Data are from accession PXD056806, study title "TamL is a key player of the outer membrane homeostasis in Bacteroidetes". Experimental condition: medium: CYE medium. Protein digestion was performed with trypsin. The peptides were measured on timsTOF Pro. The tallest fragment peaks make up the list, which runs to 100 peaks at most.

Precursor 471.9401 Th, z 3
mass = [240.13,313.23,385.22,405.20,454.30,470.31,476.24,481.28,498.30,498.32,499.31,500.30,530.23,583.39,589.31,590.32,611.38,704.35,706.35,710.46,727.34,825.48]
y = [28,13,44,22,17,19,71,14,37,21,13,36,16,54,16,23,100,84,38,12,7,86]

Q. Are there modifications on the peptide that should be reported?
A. No, nothing to report.

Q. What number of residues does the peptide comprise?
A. Its length is 12 residues.

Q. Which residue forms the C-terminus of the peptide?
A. Lysine (K).

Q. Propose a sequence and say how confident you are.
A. LRDLIVDIAEEK
Estimated confidence: 0.90

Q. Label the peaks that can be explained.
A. 611.38 b5 | 825.48 b7 | 704.35 y6 | 476.24 y4 | 583.39 a5 | 385.22 b3 | 498.30 b4 | 405.20 y3 | 470.31 a4 | 589.31 y5 | 481.28 b4-NH3 | 710.46 b6

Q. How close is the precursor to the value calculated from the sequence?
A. The m/z calculates to 471.9364, so the error is +7.8 ppm.